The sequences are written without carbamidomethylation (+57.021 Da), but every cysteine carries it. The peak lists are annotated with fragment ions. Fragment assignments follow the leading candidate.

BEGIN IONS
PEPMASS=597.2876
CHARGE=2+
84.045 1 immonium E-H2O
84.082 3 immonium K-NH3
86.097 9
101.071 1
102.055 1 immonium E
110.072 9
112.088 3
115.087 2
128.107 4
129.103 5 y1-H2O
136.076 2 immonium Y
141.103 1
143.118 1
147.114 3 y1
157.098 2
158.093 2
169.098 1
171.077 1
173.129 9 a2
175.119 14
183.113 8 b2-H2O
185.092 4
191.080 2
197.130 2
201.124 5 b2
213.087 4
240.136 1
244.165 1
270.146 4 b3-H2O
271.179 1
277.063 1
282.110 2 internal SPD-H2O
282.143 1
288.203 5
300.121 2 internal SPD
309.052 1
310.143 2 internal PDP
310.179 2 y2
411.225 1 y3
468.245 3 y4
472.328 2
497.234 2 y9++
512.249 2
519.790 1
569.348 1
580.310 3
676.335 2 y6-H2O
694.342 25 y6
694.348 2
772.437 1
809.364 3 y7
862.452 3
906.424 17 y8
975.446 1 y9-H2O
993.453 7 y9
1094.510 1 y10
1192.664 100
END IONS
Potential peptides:
#1 VTSPDPEGTYK (prob. 99%)
PTMs: none
Intensity explained: 37%
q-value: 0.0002
From protein: Chaperone protein ClpB (clpB, A0ABY3Z426)
Protein positions: 150-160
Protein's organism: Streptomyces rimosus
Precursor neutral mass: 1192.561 Da
Residues the ladder does not order: P6-E7

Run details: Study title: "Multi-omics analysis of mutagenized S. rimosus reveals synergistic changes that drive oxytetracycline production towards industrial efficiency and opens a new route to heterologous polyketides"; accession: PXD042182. The sample analysed here came from Streptomyces rimosus subsp. rimosus. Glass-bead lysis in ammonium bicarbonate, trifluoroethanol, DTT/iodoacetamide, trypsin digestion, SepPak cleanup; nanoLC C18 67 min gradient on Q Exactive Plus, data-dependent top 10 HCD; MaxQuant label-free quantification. Conditions of this sample: material: cells. Digestion was done with trypsin. Fragment m/z values are singly charged equivalents where a charge could be assigned, and as recorded otherwise.